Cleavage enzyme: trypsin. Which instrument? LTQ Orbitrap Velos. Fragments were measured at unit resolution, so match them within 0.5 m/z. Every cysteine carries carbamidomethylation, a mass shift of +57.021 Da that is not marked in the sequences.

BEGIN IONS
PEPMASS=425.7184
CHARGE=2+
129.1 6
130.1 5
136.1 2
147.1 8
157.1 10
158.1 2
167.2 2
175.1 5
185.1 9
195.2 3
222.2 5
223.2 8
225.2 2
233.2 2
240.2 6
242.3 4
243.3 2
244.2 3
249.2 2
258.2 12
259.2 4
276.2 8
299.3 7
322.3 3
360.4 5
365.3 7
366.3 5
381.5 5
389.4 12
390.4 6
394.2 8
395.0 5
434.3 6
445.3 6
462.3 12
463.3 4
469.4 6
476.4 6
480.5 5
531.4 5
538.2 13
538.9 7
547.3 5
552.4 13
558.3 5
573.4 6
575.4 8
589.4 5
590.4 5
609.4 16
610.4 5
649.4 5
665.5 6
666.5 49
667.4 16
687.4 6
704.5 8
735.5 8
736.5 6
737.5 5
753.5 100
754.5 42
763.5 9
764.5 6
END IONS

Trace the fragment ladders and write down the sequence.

Converting the precursor at m/z 425.7184 (2+) to neutral mass gives 849.422 Da.

With water plus a proton (19.018) as the starting point, the y ladder from the C-terminus reads:
y2 276.2: +257.2 = perhaps A + W, or C(+57.02) + P, or E + K/Q, or R + T (order unknown)
y3 389.4: +113.2 = L/I
y4 552.4: +163.0 = Y
y5 666.5: +114.1 = N
y6 753.5: +87.0 = S
Step from the final y ion to the whole peptide (MH+): 96.9 = P

b ladder (N-terminus first), start = proton (1.007):
b2 185.1: +184.1 = perhaps A + L/I, or P + S (order unknown)
b3 299.3: +114.2 = N
b4 462.3: +163.0 = Y
b5 575.4: +113.1 = L/I
b6 704.5: +129.1 = E
Gap from the last b ion to MH+ - H2O: 127.9 = K/Q

Answer: the peptide is PSNYLEK, with calculated mass 849.423 Da. Telling L from I or K from Q takes more than these masses.

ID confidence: 0.99
Peak identities: 136.1 -> Y immonium; 157.1 -> a2; 167.2 -> b2-H2O; 185.1 -> b2; 258.2 -> y2-H2O; 276.2 -> y2; 299.3 -> b3; 389.4 -> y3; 434.3 -> a4; 445.3 -> b4-NH3; 462.3 -> b4; 463.3 -> b4 iso1; 552.4 -> y4; 558.3 -> b5-NH3; 575.4 -> b5; 649.4 -> y5-NH3; 666.5 -> y5; 667.4 -> y5 iso1; 687.4 -> b6-NH3; 704.5 -> b6; 735.5 -> y6-H2O; 753.5 -> y6; 754.5 -> y6 iso1